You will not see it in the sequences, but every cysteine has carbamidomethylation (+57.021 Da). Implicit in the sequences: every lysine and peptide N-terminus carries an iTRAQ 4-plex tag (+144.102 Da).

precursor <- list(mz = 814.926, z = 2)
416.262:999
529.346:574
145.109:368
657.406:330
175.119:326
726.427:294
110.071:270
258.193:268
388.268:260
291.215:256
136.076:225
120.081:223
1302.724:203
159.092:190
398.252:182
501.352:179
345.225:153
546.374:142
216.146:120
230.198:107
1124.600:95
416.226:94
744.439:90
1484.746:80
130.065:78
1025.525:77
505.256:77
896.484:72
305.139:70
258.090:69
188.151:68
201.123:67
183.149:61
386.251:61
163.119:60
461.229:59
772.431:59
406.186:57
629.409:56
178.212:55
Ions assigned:
y1 175.119
y8 896.484
y9 1025.525
y10 1124.600
b1 305.139
b2 406.186
b3 505.256
immonium F 120.081
cleaved tag 145.109
Possible sequences:
1. CTVVESFSSLLSR (prob. 0.90)
Modified residues: only the fixed ones
Formula: C67[13C]3H117N18[15N]O23S
Share of listed intensity explained: 19%
Backbone bonds with an ion: 6 of 12
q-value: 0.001
Taxon: Mus musculus
Residues whose order the peaks leave open: S6-S12

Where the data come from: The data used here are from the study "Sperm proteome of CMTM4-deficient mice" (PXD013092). Species of origin: Mus musculus. The sample: material: sperm; itraq mix: Cmtm4 knockout and wild type. Peptides were produced with trypsin as the protease. Data acquired on Q Exactive.